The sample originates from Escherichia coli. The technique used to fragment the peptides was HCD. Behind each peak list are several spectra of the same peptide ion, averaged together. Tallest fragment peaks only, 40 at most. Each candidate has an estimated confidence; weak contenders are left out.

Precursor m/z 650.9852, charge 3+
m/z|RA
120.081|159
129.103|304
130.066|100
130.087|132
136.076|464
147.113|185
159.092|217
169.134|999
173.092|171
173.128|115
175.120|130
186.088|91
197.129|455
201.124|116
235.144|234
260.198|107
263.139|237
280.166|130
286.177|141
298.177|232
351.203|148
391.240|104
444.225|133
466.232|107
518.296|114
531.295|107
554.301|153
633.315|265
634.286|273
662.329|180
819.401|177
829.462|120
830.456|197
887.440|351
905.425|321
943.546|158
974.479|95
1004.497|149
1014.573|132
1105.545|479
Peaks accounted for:
y1 +R: 175.120
y4 +EQV: 531.295
y5 +M: 662.329
y7 +PQ: 887.440
y7(2+): 444.225
y8 +S: 974.479
b2 +YV: 263.139
a2: 235.144
Imm-Y: 136.076
Top candidate: YVLGDMLGQSPQMEQVR
Estimated confidence: 0.90
PTMs: none
Formula: C83H135N23O27S2
Calculated monoisotopic mass: 1949.9339 Da
Backbone bonds with an ion: 6 of 16
Protein's organism: Escherichia coli
Order not shown by the fragments: Y1-V2, L3-Q9, P11-Q12, E14-V16